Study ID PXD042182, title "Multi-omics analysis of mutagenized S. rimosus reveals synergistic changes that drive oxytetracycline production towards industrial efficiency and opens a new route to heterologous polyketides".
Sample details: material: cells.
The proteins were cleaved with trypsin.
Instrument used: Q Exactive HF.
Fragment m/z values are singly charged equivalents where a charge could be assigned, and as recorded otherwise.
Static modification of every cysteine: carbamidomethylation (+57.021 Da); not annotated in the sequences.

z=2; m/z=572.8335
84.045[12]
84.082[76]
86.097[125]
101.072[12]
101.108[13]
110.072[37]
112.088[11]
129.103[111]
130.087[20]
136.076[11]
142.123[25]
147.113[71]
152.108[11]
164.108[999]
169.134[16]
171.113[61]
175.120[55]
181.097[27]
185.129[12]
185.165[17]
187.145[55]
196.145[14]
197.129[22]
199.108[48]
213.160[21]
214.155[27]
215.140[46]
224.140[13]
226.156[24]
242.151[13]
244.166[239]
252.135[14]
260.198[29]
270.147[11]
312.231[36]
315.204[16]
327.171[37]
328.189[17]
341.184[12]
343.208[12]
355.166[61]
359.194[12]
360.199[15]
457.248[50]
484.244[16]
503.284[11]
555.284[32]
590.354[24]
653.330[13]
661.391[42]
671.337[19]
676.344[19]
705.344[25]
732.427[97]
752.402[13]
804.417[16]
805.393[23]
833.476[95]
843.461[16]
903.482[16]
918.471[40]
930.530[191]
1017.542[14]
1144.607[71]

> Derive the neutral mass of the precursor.
First m/z − 1.00728, then × 2: 1143.652 Da.

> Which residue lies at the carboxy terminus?
The residue is lysine (K).

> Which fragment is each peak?
84.082 imm K-NH3, 86.097 imm L/I, 101.108 imm K, 129.103 y1-H2O, 130.087 y1-NH3, 147.113 y1, 187.145 a2, 197.129 b2-H2O, 215.140 b2, 252.135 PTA-H2O internal, 260.198 y2, 270.147 PTA internal, 341.184 PTAA internal, 590.354 y6, 661.391 y7, 732.427 y8, 833.476 y9, 930.530 y10

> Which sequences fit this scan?
LTPTAATSAAIK
Assignment confidence: high

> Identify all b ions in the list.
b2.

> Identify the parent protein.
Neutral metalloproteinase (SRIMR7_42470, A0ABY3ZET9), residues 125 to 136.

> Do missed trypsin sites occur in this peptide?
No site was missed.

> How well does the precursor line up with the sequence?
Expected m/z 572.8322; deviation +2.2 ppm.